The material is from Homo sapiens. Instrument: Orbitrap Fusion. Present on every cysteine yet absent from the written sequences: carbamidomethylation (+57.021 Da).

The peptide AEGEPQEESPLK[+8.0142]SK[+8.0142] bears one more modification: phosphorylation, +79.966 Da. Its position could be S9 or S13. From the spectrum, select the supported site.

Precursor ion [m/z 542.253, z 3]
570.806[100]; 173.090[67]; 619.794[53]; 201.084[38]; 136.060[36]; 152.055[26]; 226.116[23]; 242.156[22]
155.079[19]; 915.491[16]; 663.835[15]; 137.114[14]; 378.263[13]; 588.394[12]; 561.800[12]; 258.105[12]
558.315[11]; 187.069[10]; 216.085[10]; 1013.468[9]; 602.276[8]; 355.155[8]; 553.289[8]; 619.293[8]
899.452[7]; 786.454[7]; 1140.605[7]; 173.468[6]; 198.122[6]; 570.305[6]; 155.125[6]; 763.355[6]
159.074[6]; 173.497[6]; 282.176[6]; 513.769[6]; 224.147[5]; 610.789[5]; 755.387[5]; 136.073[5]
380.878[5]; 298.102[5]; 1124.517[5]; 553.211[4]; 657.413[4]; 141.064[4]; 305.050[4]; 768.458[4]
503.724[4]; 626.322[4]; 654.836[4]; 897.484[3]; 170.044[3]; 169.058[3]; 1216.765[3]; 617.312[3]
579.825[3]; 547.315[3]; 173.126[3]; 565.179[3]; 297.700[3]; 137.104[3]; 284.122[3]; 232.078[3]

Assigned site S9: AEGEPQEES[+79.9663]PLK[+8.0142]SK[+8.0142]. The modification must be on S9, not on S13, to fit y2 at 242.156, y3 at 378.263 and y5 at 588.394.

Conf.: 99%
Labelled peaks:
- y1-H2O, 137.114
- y1, 155.125
- internal EG-CO, 159.074
- internal EG-H2O, 169.058
- a2, 173.090
- internal EG, 187.069
- internal PQ-CO, 198.122
- b2, 201.084
- y2-H2O, 224.147
- internal PQ, 226.116
- y2, 242.156
- b3, 258.105
- internal GEP, 284.122
- internal EPQ, 355.155
- y3, 378.263
- y10-H3PO4++, 570.806
- y5, 588.394
- y10-H2O++, 610.789
- y10++, 619.794
- y6-H3PO4, 657.413
- y12-H3PO4++, 663.835
- y6, 755.387
- y7-H3PO4, 786.454
- y8-H3PO4, 915.491
- y8, 1013.468
- y10-H3PO4, 1140.605